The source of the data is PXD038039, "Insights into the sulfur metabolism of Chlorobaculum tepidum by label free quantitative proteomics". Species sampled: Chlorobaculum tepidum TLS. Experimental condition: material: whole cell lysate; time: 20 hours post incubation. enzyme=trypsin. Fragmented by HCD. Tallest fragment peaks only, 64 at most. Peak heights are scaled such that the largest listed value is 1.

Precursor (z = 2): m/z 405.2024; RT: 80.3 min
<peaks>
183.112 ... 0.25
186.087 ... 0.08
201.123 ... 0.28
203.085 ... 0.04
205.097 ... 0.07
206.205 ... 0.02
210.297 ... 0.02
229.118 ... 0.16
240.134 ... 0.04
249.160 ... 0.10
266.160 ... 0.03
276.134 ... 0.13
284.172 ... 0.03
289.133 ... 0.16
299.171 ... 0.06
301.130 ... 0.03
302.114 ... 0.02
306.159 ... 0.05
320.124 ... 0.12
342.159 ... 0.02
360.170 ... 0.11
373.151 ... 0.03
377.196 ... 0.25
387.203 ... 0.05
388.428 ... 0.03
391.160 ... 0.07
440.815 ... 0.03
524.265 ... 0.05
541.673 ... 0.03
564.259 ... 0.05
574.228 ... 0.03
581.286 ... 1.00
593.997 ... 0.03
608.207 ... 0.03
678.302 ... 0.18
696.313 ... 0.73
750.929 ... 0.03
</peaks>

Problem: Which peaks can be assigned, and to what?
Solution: y2 (306.16); y3 (377.20); y4 (524.27); y5 (581.29); y6 (696.31); b2 (229.12); y2-NH3 (289.13); y3-NH3 (360.17); y5-NH3 (564.26); y6-H2O (678.30); a2 (201.12); int(AM) (203.09); int(GF) (205.10); int(GFA) (276.13); int(DGF) (320.12); int(DGFA) (391.16)

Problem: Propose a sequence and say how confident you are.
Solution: LDGFAMR (0.99)

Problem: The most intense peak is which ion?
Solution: m/z 581.286 is assigned as y5, that is, the last 5 residues (GFAMR), charge 1+.